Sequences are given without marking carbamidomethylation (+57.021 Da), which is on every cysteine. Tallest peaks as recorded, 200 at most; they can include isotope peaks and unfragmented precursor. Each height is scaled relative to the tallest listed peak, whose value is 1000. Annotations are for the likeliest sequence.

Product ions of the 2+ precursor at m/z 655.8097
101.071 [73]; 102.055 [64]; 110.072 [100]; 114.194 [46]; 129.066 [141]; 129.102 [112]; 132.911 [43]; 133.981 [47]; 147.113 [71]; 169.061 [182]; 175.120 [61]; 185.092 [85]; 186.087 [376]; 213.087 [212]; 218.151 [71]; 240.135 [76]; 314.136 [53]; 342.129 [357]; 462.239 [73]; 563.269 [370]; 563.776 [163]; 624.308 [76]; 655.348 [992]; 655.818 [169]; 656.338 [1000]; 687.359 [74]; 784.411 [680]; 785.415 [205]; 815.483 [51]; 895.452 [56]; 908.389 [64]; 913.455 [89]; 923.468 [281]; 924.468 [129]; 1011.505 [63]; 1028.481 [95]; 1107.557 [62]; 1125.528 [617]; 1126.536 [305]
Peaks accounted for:
784.411: y8
1125.528: y11
186.087: b2
563.269: y11^2
342.129: int PDE
1126.536: y11 iso1
213.087: int PD
785.415: y8 iso1
169.061: b2-17
563.776: y11^2 iso1
129.102: y1-18
110.072: imm H
1028.481: y10
913.455: y9
185.092: int PD-28
687.359: y7
101.071: imm Q
147.113: y1
218.151: y2
102.055: imm E
895.452: y9-18
What it could be:
#1 GQPDEPGFGHAAK	confident
Modified residues: none | Calculated monoisotopic mass: 1309.6051 Da | Error: -0.2 ppm | Intensity explained: 56% | Bonds covered: 7 of 12 | Observed mass: 1309.605 Da | Residues the ladder does not order: G1-Q2, G7-A11

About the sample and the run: The protein sample was treated with trypsin for digestion. For these measurements the instrument was Orbitrap Exploris 480 and fragmentation was done by HCD.